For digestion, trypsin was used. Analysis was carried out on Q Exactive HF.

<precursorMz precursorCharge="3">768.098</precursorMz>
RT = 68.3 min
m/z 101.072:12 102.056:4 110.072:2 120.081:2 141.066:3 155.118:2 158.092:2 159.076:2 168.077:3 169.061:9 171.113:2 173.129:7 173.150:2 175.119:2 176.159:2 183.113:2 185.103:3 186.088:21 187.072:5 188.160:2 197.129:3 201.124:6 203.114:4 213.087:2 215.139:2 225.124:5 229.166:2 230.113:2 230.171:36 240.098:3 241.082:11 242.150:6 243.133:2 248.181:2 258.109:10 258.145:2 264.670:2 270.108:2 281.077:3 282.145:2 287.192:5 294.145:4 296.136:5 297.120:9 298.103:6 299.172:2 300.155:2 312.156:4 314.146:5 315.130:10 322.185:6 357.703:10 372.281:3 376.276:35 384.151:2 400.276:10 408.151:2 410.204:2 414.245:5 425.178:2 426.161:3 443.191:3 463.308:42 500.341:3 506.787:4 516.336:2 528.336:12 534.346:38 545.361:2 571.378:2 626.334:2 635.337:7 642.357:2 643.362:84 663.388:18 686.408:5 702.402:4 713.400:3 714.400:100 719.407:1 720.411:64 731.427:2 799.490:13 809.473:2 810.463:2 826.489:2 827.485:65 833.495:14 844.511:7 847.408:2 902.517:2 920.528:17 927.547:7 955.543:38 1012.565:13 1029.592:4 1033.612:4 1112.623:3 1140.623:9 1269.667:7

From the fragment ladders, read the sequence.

The precursor is at m/z 768.098, its charge is 3+, and its neutral mass is 2301.272 Da.

y-ion ladder, read starting at the C-terminus, from H2O plus a proton (19.018):
y1 376.276: +357.258 = K(+229.16)
y2 463.308: +87.032 = S
y3 534.346: +71.038 = A
y4 663.388: +129.042 = E
y5 720.411: +57.023 = G
y6 833.495: +113.084 = L/I
y7 920.528: +87.033 = S
y8 1033.612: +113.084 = L/I
MH+ - last y ion: 1268.67 = an unassigned stretch

In the b series, reading runs from the N-terminus and begins at a proton (1.007):
b1 287.192: +286.185 = G with the terminal +229.16
b2 400.276: +113.084 = L/I
b3 528.336: +128.060 = Q
b4 643.362: +115.026 = D
b5 714.400: +71.038 = A
b6 827.485: +113.085 = L/I
b7 955.543: +128.058 = Q
b8 1012.565: +57.022 = G
b9 1140.623: +128.058 = Q
b10 1269.667: +129.044 = E

Matched peptide: (tmt)-GLQDALQGQELSLGEASK(tmt). Calculated mass: 2301.258 Da. The masses do not tell L from I, so that choice is not read from the ladders.

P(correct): 99%
Labelled peaks: 101.072 = Q immonium, 102.056 = E immonium, 141.066 = int(AS-H2O), 158.092 = int(QG-CO), 159.076 = int(AS), 171.113 = int(LG), 173.129 = int(LS-CO), 183.113 = int(LS-H2O), 186.088 = int(QG), 187.072 = int(DA), 201.124 = int(LS), 215.139 = int(EL-CO), 225.124 = int(EL-H2O), 230.113 = int(QE-CO), 230.171 = tag ion, 240.098 = int(QE-H2O), 242.150 = int(LQ), 243.133 = int(EL), 258.109 = int(QE), 258.145 = int(SLG), 287.192 = b1, 299.172 = int(LQG), 300.155 = int(DAL), 314.146 = int(QGQ), 315.130 = int(QDA), 372.281 = a2, 376.276 = y1, 400.276 = b2, 443.191 = int(QGQE), 463.308 = y2, 500.341 = a3, 516.336 = y3-H2O, 528.336 = b3, 534.346 = y3, 626.334 = b4-NH3, 643.362 = b4, 663.388 = y4, 686.408 = a5, 702.402 = y5-H2O, 714.400 = b5, 720.411 = y5, 799.490 = a6, 809.473 = b6-H2O, 810.463 = b6-NH3, 827.485 = b6, 833.495 = y6, 902.517 = y7-H2O, 920.528 = y7, 927.547 = a7, 955.543 = b7, 1012.565 = b8, 1033.612 = y8, 1112.623 = a9, 1140.623 = b9, 1269.667 = b10